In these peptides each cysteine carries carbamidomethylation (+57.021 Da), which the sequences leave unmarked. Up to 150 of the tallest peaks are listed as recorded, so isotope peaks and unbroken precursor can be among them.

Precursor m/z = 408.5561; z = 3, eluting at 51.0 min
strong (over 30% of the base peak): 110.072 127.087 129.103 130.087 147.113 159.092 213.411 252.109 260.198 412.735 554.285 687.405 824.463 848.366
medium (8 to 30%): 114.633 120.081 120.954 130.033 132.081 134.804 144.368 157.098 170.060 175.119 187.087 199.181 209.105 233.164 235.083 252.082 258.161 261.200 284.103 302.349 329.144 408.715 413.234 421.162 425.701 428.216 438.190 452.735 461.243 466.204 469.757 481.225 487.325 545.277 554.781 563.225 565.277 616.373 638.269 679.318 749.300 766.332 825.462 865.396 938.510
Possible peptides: {"VWNHAEQVLK": "very strong"}
PTMs: none; Elemental formula: C56H86N16O15; Theoretical neutral mass: 1222.6459 Da; Bond coverage: 8 of 9; Organism: Saccharomyces cerevisiae; Measured neutral mass: 1222.646 Da; Order not shown by the fragments: V1-W2
Marked peaks: 110.072 imm(H), 129.103 y1-H2O, 130.087 y1-NH3, 147.113 y1, 159.092 imm(W), 209.105 int HA, 252.109 int NH, 258.161 a2, 260.198 y2, 261.200 y2 isotope, 329.144 int AEQ, 412.735 y7++, 413.234 y7++ isotope, 428.216 int AEQV, 438.190 int WNH, 461.243 y8-NH3++, 466.204 int HAEQ, 469.757 y8++, 487.325 y4, 554.285 y9-NH3++, 616.373 y5, 687.405 y6, 824.463 y7, 825.462 y7 isotope, 848.366 b7-NH3, 865.396 b7, 938.510 y8

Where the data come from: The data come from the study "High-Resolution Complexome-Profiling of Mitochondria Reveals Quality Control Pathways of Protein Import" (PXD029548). The sample was prepared from Saccharomyces cerevisiae. The sample: material: isolated mitochondria; extract: digitonin-solubilised protein complexes, blue native gel slice; fraction: gel slice 113. The protein sample was treated with trypsin for digestion. The mass spectrometer was Orbitrap Exploris 480.